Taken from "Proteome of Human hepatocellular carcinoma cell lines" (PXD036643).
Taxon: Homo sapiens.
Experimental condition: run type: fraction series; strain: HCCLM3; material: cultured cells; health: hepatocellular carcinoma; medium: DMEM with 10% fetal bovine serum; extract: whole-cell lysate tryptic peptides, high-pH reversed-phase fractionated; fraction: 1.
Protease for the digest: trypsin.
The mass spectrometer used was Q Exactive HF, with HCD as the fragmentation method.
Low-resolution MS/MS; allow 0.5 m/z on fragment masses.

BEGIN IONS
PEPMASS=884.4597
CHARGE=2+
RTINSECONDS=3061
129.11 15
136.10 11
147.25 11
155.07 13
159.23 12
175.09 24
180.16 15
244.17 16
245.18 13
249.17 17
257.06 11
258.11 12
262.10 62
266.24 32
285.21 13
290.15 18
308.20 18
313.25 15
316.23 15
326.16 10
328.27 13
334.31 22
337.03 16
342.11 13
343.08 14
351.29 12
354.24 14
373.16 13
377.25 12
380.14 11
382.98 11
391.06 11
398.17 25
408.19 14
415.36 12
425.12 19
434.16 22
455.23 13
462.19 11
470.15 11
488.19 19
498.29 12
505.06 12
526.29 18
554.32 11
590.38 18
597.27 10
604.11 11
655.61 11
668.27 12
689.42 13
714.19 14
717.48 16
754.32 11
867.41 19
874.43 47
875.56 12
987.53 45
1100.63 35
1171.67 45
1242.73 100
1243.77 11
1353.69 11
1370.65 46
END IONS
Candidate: LM(ox)HQAALLGQALQDSR [0.99]
Mods: oxidation on M2 | Formula: C74H126N24O24S | Theoretical neutral mass: 1766.9098 Da | Precursor mass error: -2.8 ppm | Intensity explained: 48% | Bonds covered: 10 of 15 | Protein match: Thioredoxin reductase 1, cytoplasmic (TXNRD1, Q16881) | Measured neutral mass: 1766.905 Da | Stretches of unproven order: L1-H3, G9-Q10, A11-Q13
Assigned peaks: 1242.73 y12 | 262.10 y2 | 874.43 y8 | 1370.65 y13 | 1171.67 y11 | 987.53 y9 | 1100.63 y10 | 398.17 b3 | 175.09 y1 | 488.19 y4-NH3 | 526.29 b4 | 244.17 y2-H2O | 689.42 y6 | 668.27 b6 | 498.29 a4 | 377.25 y3 | 380.14 b3-H2O | 1353.69 y13-NH3 | 1243.77 y12 iso1 | 597.27 b5